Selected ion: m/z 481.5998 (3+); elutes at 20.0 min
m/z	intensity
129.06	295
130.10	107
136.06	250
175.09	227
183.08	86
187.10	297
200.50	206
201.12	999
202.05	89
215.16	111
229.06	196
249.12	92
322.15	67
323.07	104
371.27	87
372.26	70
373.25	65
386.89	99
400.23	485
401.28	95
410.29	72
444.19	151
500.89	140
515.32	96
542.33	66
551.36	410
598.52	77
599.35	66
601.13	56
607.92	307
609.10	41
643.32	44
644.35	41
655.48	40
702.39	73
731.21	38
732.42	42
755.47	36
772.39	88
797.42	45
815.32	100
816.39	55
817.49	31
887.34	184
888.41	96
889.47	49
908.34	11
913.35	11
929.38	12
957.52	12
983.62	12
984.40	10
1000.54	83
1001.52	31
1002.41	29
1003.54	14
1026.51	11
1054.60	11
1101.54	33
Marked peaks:
y1: 175.09
a2: 201.12
b2: 229.06
y5 2+: 322.15
y6 2+: 386.89
y3: 400.23
y3 13C: 401.28
y7 2+: 444.19
y8 2+: 500.89
y4: 515.32
y9-H2O 2+: 542.33
y9 2+: 551.36
y10 2+: 607.92
y5: 643.32
y11-H2O 2+: 655.48
y6: 772.39
y7: 887.34
y7 13C: 888.41
y8: 1000.54
y8 13C: 1001.52
y9: 1101.54
Peptide call: DLLTLDEKDPKR - near certain
Molecular formula: C62H107N17O22; Bond coverage: 9 of 11; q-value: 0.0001

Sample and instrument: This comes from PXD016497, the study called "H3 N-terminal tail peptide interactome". Sample from Xenopus laevis. Recorded for this sample: material: egg extract; extract: biotinylated H3.3 N-terminal tail peptide pull-down, streptavidin beads. The digestion used trypsin. The fragmentation method was HCD, and the measurements were made on Orbitrap Fusion. Fragments were measured at unit resolution, so match them within 0.5 m/z.